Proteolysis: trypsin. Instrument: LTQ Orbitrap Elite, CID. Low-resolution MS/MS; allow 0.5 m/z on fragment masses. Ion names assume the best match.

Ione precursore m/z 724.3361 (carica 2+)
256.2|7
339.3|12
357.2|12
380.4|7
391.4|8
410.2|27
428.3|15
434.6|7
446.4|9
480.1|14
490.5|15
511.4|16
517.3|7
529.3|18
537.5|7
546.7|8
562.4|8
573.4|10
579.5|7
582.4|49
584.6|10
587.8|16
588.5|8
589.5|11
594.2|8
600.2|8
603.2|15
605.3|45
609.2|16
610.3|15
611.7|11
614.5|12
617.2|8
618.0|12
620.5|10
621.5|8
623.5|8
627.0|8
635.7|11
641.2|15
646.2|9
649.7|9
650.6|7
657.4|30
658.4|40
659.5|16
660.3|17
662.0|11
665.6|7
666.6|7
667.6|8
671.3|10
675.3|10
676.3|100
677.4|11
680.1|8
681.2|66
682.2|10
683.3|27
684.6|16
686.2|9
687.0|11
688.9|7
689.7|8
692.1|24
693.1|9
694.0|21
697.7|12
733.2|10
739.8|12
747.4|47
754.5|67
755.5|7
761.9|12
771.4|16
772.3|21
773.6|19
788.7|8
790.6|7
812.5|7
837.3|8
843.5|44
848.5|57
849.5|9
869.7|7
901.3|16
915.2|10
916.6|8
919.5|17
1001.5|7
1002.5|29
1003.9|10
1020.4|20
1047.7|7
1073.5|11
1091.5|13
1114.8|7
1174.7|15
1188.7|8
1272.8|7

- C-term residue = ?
  R = arginine.

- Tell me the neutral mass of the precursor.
  A neutral mass of 1446.658 Da follows from (m/z − 1.00728) × 2.

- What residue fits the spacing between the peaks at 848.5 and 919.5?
  The gap amounts to 71.0; the matching residue is alanine (A) at residue mass 71.0.

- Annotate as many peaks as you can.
  605.3 is y5, 676.3 is y6 +A, 747.4 is y7 +A, 848.5 is y8 +T, 919.5 is y9 +A, 1091.5 is y11 +AT, 256.2 is b3 +[Acetyl]-AAA, 357.2 is b4 +T, 428.3 is b5 +A, 529.3 is b6 +T, 600.2 is b7 +A, 772.3 is b9 +TA, 843.5 is b10 +A, 1073.5 is b12 +DD, 1002.5 is y10-H2O, 339.3 is b4-H2O, 410.2 is b5-H2O, 511.4 is b6-H2O, 582.4 is b7-H2O, 683.3 is b8-H2O, 754.5 is b9-H2O, 677.4 is y6 isotope, 755.5 is b9-H2O isotope, 849.5 is y8 isotope

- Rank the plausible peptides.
  [Acetyl]-AAATATATAADDEAR
Estimated confidence: 99%